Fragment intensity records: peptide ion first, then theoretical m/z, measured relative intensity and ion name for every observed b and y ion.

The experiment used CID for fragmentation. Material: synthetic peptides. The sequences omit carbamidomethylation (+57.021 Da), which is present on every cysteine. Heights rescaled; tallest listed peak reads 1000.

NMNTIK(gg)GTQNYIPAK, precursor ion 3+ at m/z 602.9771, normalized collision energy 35
218.150: 120 y2 | 246.091: 220 b2 | 315.203: 470 y3 | 360.134: 50 b3 | 408.705: 70 b6 2+ | 417.229: 80 y7 2+
428.287: 130 y4 | 461.181: 180 b4 | 467.753: 40 y8 2+ | 487.740: 60 b8 2+ | 496.264: 200 y9 2+ | 551.769: 50 b9 2+
574.265: 230 b5 | 591.350: 740 y5 | 608.791: 70 b10 2+ | 617.333: 550 y10 2+ | 673.875: 210 y11 2+ | 690.322: 90 b11 2+
705.393: 300 y6 | 724.399: 460 y12 2+ | 746.864: 110 b12 2+ | 781.420: 1000 y13 2+ | 816.403: 150 b6 | 830.909: 60 b14 2+
833.452: 110 y7 | 846.941: 60 y14 2+ | 873.425: 30 b7 | 934.499: 10 y8 | 974.472: 40 b8 | 991.521: 60 y9
1102.531: 10 b9

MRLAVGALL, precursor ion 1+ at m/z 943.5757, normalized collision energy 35
288.149: 130 b2 | 373.245: 80 y4 | 401.233: 70 b3 | 472.313: 250 y5 | 543.350: 240 y6 | 571.338: 200 b5
628.360: 170 b6 | 656.434: 50 y7 | 699.397: 450 b7 | 812.535: 1000 y8

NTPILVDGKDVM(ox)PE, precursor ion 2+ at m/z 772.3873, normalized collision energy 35
245.113: 310 y2 | 392.149: 90 y3 | 426.235: 30 b4 | 491.217: 20 y4 | 527.282: 20 b10 2+ | 539.319: 40 b5
559.774: 30 y10 2+ | 576.817: 20 b11 2+ | 606.244: 240 y5 | 616.316: 10 y11 2+ | 638.387: 70 b6 | 650.334: 120 b12 2+
664.842: 930 y12 2+ | 698.861: 630 b13 2+ | 715.366: 50 y13 2+ | 734.339: 20 y6 | 753.414: 90 b7 | 791.360: 120 y7
810.436: 20 b8 | 906.387: 300 y8 | 938.531: 40 b9 | 1005.456: 200 y9 | 1053.557: 20 b10 | 1118.540: 100 y10
1152.626: 190 b11 | 1231.624: 20 y11 | 1299.661: 1000 b12 | 1328.677: 70 y12

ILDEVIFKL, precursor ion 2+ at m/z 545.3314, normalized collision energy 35
227.175: 200 b2 | 260.197: 110 y2 | 260.678: 20 y4 2+ | 342.202: 70 b3 | 374.734: 40 y6 2+ | 407.265: 180 y3
432.247: 60 y7 2+ | 471.245: 150 b4 | 479.784: 1000 b8 2+ | 488.789: 170 y8 2+ | 520.349: 130 y4 | 570.313: 250 b5
619.418: 50 y5 | 683.397: 320 b6 | 748.460: 60 y6 | 830.466: 440 b7 | 863.487: 540 y7 | 958.561: 320 b8
976.571: 40 y8

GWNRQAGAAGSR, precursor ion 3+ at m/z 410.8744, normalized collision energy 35
175.119: 10 y1 | 195.608: 40 y4 2+ | 231.127: 40 y5 2+ | 244.108: 220 b2 | 257.630: 20 b4 2+ | 259.638: 60 y6 2+
262.151: 30 y2 | 295.156: 40 y7 2+ | 319.172: 580 y3 | 321.659: 70 b5 2+ | 357.178: 280 b6 2+ | 358.151: 70 b3
359.186: 20 y8 2+ | 385.688: 180 b7 2+ | 390.210: 590 y4 | 421.207: 300 b8 2+ | 437.236: 70 y9 2+ | 456.725: 580 b9 2+
461.247: 160 y5 | 485.236: 130 b10 2+ | 494.258: 1000 y10 2+ | 514.252: 60 b4 | 518.268: 440 y6 | 528.752: 10 b11 2+
589.305: 70 y7 | 642.311: 50 b5 | 713.348: 80 b6 | 770.369: 30 b7 | 841.406: 20 b8

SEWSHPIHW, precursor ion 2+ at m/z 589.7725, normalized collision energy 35
205.097: 387 y1 | 217.082: 97 b2 | 342.156: 258 y2 | 345.180: 129 y5 2+ | 388.696: 65 y6 2+ | 403.161: 323 b3
455.240: 129 y3 | 481.735: 807 y7 2+ | 487.728: 1000 b8 2+ | 490.193: 129 b4 | 546.257: 97 y8 2+ | 552.293: 839 y4
627.252: 323 b5 | 689.352: 226 y5 | 724.305: 32 b6 | 776.384: 323 y6 | 837.389: 194 b7 | 962.463: 194 y7
974.448: 968 b8

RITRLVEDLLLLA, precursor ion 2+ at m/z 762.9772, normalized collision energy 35
370.250: 33 b6 2+ | 371.240: 22 b3 | 434.772: 152 b7 2+ | 492.285: 1000 b8 2+ | 527.341: 22 b4 | 542.391: 22 y5
548.827: 130 b9 2+ | 605.369: 293 b10 2+ | 628.385: 957 y11 2+ | 640.425: 22 b5 | 661.911: 783 b11 2+ | 684.927: 11 y12 2+
718.453: 424 b12 2+ | 739.494: 33 b6 | 786.461: 22 y7 | 868.536: 33 b7 | 885.529: 22 y8 | 983.563: 76 b8
998.613: 33 y9 | 1209.731: 11 b10 | 1255.762: 11 y11 | 1368.846: 11 y12